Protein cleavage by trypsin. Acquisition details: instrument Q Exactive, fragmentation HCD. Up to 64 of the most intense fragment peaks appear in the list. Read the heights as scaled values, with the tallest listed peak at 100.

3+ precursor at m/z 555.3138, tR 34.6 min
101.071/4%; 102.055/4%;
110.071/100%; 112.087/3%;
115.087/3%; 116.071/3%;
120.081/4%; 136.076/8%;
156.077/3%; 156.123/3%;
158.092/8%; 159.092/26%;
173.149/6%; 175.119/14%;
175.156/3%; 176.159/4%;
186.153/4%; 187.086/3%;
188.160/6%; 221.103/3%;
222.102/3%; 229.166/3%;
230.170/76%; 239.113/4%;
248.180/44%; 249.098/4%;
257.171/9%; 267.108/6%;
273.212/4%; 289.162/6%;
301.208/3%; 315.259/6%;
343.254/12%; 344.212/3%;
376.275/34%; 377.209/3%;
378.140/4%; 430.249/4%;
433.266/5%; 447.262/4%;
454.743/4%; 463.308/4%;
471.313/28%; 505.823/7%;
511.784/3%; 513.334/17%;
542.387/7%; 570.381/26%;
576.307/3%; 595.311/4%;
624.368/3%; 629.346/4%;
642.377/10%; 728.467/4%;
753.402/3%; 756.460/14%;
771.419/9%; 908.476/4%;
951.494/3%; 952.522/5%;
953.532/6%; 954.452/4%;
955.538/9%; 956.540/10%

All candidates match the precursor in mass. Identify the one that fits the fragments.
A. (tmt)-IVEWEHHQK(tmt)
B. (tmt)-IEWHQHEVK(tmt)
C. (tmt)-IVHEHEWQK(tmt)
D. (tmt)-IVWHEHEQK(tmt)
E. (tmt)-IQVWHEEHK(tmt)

Option E.

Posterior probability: 0.99
Fragment assignments: 101.071 is immonium Q, 102.055 is immonium E, 110.071 is immonium H, 159.092 is immonium W, 230.170 is cleaved tag, 239.113 is HE-CO internal, 249.098 is HE-H2O internal, 257.171 is y2++, 267.108 is HE internal, 315.259 is a1+, 343.254 is b1+, 376.275 is y1+, 377.209 is y4-H2O++, 447.262 is b5++, 454.743 is y5++, 471.313 is b2+, 511.784 is b6++, 513.334 is y2+, 542.387 is a3+, 570.381 is b3+, 576.307 is b7++, 624.368 is y3-H2O+, 642.377 is y3+, 728.467 is a4+, 753.402 is y4-H2O+, 756.460 is b4+, 771.419 is y4+, 908.476 is y5+